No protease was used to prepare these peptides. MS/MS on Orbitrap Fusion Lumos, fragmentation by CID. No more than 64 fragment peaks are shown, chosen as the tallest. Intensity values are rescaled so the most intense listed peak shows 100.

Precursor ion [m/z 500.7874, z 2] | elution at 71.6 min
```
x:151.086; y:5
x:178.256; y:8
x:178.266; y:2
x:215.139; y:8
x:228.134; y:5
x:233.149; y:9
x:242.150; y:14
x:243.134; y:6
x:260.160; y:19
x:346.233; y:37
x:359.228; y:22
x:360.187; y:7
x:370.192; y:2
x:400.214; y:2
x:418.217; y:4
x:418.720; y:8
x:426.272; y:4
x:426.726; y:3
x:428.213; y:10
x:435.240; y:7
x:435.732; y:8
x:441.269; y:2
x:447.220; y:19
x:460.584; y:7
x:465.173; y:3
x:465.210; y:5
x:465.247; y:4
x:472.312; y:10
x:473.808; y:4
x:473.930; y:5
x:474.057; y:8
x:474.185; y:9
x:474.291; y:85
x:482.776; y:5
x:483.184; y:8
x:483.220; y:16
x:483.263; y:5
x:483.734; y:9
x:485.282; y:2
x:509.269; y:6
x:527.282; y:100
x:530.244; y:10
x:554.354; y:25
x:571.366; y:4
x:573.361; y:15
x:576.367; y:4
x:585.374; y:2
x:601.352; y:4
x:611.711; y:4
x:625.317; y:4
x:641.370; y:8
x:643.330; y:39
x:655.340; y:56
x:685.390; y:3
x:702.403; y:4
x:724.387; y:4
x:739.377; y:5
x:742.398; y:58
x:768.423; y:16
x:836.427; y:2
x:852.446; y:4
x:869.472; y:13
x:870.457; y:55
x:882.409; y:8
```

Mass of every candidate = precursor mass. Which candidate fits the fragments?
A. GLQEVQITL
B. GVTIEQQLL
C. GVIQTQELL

Option A, GLQEVQITL.

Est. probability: 98%
Peaks accounted for: 233.149 y2, 346.233 y3, 474.291 y4, 573.361 y5, 702.403 y6, 428.213 b4, 527.282 b5, 655.340 b6, 768.423 b7, 869.472 b8, 215.139 y2-H2O, 509.269 b5-H2O, 852.446 b8-NH3, 228.134 int(VQ), 242.150 int(LQ)
Probably co-isolated: ALSEELVQL [z=2] - 260.160 y2, 359.228 y3, 472.312 y4, 530.244 b5, 601.352 y5, 643.330 b6, 742.398 b7, 870.457 b8